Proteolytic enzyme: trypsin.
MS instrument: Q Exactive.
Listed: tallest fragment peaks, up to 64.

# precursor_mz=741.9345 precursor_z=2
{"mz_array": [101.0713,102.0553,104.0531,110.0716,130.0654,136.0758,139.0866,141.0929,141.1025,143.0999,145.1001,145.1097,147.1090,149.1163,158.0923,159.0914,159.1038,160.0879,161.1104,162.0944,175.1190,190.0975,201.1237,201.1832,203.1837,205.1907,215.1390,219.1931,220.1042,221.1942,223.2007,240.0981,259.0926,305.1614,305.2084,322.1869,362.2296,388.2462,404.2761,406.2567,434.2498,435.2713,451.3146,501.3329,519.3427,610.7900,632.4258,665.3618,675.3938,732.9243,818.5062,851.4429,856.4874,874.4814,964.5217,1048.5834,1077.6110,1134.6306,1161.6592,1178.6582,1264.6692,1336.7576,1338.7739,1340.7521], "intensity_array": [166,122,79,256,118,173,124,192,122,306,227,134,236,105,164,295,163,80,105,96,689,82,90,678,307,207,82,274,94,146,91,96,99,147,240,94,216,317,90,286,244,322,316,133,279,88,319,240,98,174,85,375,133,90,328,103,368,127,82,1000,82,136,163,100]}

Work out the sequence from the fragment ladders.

Given a precursor m/z of 741.9345 and a charge of 2+, the neutral mass equals 1481.854 Da.

Here is the y series, read from the C-terminus and starting from water plus a proton (19.018):
y1 175.1190: +156.1012 = R
y2 322.1869: +147.0679 = F
y3 435.2713: +113.0844 = L/I
y5 665.3618: +230.0905 = possibly E + T, or M + V
y6 851.4429: +186.0811 = W
y7 964.5217: +113.0788 = L/I
y8 1077.6110: +113.0893 = L/I
Subtract the last y ion from the whole peptide (MH+): 405.25 = T with the terminal +304.21

b series, reading in from the N-terminus, initial value a proton (1.007):
b1 406.2567: +405.2494 = T with the terminal +304.21
b2 519.3427: +113.0860 = L/I
b3 632.4258: +113.0831 = L/I
b4 818.5062: +186.0804 = W
b6 1048.5834: +230.0772 = possibly E + T
Remaining mass between the last b ion and MH+ - H2O: 416.27 = a gap that this step does not resolve

Combined: (itraq8)-TLLW[230.0772 Da]LFR. These steps give only the mass of each gap. Any L could be I.

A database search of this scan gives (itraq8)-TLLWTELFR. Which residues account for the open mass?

The gap of 230.0772 is TE, calculated 230.090.
Peptide mass: 1481.855 Da (calculated).

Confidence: confident
Matched peaks:
immonium E	102.0553
y1-NH3	158.0923
immonium W	159.0914
y1	175.1190
y2-NH3	305.1614
y2	322.1869
b1	406.2567
y3	435.2713
b2-H2O	501.3329
b2	519.3427
b3	632.4258
y5	665.3618
p-H2O++	732.9243
b4	818.5062
y6	851.4429
y7	964.5217
b6	1048.5834
y8	1077.6110